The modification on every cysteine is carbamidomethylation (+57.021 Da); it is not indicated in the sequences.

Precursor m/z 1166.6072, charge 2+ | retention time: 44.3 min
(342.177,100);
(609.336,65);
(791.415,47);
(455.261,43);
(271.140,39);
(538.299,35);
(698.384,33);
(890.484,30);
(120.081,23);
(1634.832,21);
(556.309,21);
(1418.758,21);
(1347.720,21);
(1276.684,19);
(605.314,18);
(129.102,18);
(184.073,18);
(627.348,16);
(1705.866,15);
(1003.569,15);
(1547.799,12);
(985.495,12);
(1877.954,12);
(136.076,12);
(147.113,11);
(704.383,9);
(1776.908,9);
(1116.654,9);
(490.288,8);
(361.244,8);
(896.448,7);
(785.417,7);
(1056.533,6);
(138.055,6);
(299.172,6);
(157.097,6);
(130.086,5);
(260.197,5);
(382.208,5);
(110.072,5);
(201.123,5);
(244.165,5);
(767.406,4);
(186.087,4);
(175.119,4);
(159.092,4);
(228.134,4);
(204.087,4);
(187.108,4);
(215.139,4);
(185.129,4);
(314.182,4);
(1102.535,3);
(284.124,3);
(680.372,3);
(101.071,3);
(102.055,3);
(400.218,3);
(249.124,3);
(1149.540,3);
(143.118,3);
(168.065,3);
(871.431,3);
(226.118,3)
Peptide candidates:
* (+43.01)-INALTAASEAACLIVSVDETIK 0.99
PTMs: carbamylation on the N-terminus; Chemical formula: C99H170N26O36S; Calculated mass: 2331.1992 Da; Matched intensity: 86%; Bonds covered: 21 of 21; Taxon: Homo sapiens
Peak identities: 102.055 (imm. E) | 129.102 (a1) | 130.086 (y1-NH3) | 147.113 (y1) | 157.097 (b1) | 185.129 (internal AL) | 186.087 (internal NA) | 187.108 (internal VS) | 215.139 (internal LT) | 260.197 (y2) | 271.140 (b2) | 299.172 (internal NAL) | 314.182 (a3) | 342.177 (b3) | 361.244 (y3) | 400.218 (internal NALT) | 455.261 (b4) | 490.288 (y4) | 538.299 (b5-H2O) | 556.309 (b5) | 605.314 (y5) | 609.336 (b6-H2O) | 627.348 (b6) | 680.372 (b7-H2O) | 698.384 (b7) | 704.383 (y6) | 767.406 (b8-H2O) | 785.417 (b8) | 791.415 (y7) | 890.484 (y8) | 896.448 (b9-H2O) | 985.495 (b10) | 1003.569 (y9) | 1056.533 (b11) | 1116.654 (y10) | 1276.684 (y11) | 1347.720 (y12) | 1418.758 (y13) | 1547.799 (y14) | 1634.832 (y15) | 1705.866 (y16) | 1776.908 (y17) | 1877.954 (y18)

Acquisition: The specimen is from Homo sapiens. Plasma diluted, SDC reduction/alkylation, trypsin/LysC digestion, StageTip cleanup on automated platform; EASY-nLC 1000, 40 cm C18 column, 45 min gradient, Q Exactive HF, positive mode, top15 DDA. Recorded for this sample: material: blood plasma; clinical group: obesity; extract: undepleted plasma digest. Protease used: trypsin. Precursor fragmentation: HCD.